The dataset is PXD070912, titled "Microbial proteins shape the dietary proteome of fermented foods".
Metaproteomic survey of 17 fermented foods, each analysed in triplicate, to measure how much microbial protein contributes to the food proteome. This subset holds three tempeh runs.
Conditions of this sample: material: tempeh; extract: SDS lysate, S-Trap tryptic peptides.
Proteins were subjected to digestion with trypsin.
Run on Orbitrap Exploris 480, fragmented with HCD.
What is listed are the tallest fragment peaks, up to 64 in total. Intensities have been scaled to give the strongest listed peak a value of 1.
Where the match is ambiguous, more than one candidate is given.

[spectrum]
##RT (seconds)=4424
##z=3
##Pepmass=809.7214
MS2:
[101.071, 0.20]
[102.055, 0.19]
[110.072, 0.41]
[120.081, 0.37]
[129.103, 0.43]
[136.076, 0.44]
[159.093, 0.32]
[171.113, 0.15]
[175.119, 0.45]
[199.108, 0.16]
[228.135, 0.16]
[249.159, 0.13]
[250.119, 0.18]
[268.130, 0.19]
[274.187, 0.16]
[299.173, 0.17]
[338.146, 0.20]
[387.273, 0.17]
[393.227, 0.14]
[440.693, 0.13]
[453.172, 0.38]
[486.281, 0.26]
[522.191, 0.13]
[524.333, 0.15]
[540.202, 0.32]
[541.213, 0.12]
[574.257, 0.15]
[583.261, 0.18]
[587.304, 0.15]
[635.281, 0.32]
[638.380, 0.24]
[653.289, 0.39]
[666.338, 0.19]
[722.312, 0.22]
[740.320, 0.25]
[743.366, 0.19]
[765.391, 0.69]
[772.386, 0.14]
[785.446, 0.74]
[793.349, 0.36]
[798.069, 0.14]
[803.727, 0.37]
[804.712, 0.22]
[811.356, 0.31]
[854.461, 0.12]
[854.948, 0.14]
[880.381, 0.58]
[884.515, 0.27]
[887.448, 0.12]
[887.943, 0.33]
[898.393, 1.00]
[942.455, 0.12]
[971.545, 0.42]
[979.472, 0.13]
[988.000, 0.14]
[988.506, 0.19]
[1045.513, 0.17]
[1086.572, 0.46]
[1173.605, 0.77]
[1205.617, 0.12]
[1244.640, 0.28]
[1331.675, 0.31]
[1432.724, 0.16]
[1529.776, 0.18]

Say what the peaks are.
y1+ +R = 175.12; y2+ +V = 274.19; y3+ +L = 387.27; y4+ +H = 524.33; y5+ +N = 638.38; y6+ +F = 785.45; y6++ = 393.23; y7+ +V = 884.52; y8+ +S = 971.55; y8++ = 486.28; y9+ +D = 1086.57; y10+ +S = 1173.61; y10++ = 587.30; y11+ +A = 1244.64; y12+ +S = 1331.68; y12++ = 666.34; y13+ +T = 1432.72; y14+ +P = 1529.78; y14++ = 765.39; y17++ +SAS = 887.94; y19++ +SI = 988.00; y20++ +D = 1045.51; b3+ +(+42.01)-ASH = 338.15; b4+ +D = 453.17; b5+ +S = 540.20; b6+ +I = 653.29; b7+ +S = 740.32; b8+ +A = 811.36; b9+ +S = 898.39; b5-H2O+ = 522.19; b6-H2O+ = 635.28; b7-H2O+ = 722.31; b8-H2O+ = 793.35; b9-H2O+ = 880.38; b9-H2O++ = 440.69; b12-H2O++ = 583.26; precursor-H2O+++ = 803.73; int(PT-CO) = 171.11; int(PT) = 199.11; immonium H = 110.07; immonium F = 120.08; y19++ isotope = 988.51

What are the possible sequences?
(+42.01)-ASHDSISASPTSASDSVFNHLVR
Probability correct: 0.99